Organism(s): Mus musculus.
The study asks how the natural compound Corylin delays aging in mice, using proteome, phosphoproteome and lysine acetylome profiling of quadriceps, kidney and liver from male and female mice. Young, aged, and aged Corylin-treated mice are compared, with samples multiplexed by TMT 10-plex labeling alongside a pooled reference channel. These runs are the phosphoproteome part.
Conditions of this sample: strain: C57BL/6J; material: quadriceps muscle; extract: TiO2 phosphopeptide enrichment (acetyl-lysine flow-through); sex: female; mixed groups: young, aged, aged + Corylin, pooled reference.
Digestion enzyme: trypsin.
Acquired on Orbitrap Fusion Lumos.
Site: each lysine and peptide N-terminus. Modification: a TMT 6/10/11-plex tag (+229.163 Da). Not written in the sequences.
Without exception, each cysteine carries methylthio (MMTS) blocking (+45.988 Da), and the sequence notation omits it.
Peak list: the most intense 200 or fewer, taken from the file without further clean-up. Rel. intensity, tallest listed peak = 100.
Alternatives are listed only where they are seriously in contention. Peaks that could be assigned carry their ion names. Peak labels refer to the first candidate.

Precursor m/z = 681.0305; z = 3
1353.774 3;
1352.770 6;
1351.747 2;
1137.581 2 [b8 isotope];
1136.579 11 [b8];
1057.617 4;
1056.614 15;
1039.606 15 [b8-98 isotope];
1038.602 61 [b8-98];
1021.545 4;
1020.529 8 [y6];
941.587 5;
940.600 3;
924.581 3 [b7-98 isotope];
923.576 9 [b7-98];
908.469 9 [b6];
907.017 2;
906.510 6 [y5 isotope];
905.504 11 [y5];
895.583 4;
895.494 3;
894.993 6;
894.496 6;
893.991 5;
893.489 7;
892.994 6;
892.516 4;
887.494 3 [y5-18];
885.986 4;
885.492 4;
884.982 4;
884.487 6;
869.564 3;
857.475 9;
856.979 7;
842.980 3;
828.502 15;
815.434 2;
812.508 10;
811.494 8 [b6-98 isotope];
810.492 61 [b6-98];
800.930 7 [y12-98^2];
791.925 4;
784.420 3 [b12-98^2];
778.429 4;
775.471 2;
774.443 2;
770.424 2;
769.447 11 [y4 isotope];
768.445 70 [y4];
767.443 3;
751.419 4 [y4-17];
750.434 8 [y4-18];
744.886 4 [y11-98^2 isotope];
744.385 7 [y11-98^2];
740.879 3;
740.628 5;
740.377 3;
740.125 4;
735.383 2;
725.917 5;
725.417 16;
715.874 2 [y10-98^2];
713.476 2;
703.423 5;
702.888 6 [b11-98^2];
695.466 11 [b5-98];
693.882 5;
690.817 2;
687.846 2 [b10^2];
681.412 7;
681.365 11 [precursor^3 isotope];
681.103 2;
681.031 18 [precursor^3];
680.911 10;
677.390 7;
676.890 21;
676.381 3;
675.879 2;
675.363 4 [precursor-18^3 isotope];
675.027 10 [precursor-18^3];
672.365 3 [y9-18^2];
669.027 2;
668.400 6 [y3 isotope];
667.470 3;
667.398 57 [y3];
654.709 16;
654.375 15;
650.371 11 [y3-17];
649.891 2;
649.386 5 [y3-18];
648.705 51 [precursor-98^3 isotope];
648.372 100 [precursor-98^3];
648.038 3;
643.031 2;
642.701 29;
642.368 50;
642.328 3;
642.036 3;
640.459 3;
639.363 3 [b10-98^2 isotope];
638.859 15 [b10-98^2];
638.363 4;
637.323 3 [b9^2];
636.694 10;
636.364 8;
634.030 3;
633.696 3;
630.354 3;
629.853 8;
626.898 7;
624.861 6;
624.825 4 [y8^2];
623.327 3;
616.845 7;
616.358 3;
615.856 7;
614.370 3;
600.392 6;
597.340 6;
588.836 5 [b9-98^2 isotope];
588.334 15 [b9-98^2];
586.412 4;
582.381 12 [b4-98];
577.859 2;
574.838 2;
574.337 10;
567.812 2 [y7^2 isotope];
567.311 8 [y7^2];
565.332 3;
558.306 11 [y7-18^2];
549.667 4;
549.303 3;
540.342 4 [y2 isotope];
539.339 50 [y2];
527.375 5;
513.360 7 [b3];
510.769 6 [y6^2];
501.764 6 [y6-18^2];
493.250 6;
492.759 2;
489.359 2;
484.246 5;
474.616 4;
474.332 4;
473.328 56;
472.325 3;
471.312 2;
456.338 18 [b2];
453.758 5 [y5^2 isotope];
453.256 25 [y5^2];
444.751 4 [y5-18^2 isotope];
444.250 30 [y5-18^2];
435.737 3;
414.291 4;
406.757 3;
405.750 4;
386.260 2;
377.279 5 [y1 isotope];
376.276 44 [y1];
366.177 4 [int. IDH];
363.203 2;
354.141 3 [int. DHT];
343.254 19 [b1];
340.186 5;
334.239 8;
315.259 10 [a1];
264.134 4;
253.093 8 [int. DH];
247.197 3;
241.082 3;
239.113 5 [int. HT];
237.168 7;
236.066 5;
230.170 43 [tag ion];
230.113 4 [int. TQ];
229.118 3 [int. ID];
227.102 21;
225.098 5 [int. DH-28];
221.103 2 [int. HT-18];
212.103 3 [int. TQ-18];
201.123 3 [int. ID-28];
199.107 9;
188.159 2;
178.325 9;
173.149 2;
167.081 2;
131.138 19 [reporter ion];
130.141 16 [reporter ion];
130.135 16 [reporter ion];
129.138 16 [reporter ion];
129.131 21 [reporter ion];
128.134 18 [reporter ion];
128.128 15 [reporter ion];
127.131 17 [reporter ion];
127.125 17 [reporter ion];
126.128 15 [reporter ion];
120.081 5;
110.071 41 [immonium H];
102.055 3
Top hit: LLGS[Phospho]IDIDHTQYK - near certain, 99%
Molecular formula: C83[13C]8H148N19[15N]2O29P | Error: -0.1 ppm | Bonds covered: 11 of 12 | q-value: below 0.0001 | Stretches of unproven order: S4-I5